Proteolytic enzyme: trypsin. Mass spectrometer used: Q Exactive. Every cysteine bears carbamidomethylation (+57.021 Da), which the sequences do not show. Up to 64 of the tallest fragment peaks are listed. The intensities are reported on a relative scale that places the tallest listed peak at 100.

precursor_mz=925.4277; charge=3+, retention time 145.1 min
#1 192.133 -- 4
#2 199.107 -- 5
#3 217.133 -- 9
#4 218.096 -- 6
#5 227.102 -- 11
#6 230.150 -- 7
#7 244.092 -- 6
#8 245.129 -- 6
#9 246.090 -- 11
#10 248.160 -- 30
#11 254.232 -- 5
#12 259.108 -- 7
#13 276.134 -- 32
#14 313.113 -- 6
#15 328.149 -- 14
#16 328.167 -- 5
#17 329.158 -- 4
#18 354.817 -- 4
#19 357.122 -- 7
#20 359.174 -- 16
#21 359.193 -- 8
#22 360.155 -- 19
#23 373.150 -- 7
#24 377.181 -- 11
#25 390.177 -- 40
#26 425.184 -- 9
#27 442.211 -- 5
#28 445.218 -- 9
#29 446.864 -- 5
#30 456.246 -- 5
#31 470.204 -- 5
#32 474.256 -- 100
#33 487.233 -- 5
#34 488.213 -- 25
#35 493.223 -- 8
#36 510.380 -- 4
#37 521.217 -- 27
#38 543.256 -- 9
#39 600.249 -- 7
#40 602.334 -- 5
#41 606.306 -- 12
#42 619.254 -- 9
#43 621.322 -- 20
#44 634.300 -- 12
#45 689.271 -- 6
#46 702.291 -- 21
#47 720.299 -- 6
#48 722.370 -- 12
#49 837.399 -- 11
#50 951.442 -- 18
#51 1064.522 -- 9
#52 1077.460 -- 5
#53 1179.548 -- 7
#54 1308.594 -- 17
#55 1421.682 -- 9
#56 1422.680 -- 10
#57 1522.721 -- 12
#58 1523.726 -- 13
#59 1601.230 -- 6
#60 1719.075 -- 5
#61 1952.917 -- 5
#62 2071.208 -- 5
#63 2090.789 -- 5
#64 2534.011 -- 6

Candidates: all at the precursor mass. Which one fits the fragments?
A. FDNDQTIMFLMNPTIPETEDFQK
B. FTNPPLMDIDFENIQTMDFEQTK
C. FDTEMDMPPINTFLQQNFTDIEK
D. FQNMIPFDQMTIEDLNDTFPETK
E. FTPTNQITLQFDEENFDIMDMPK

Best fit: D
Compare the matched b and y ions: 0 for A, 1 for B, 0 for C, 15 for D and 0 for E.

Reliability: 99%
Annotation: 248.16 y2, 474.26 y4, 621.32 y5, 722.37 y6, 837.40 y7, 951.44 y8, 1064.52 y9, 1179.55 y10, 1308.59 y11, 1421.68 y12, 1522.72 y13, 276.13 b2, 390.18 b3, 521.22 b4, 634.30 b5, 230.15 y2-H2O, 359.19 y3-H2O, 456.25 y4-H2O, 259.11 b2-NH3, 373.15 b3-NH3, 493.22 a4, 606.31 a5, 199.11 internal PE-CO, 217.13 internal PF-CO, 218.10 internal NM-CO, 227.10 internal PE, 244.09 internal DQ, 245.13 internal PF, 246.09 internal NM, 328.15 internal PET, 359.17 internal NMI, 360.16 internal PFD, 487.23 internal QNMI, 488.21 internal PFDQ, 619.25 internal PFDQM, 720.30 internal PFDQMT, 1422.68 y12 isotope, 1523.73 y13 isotope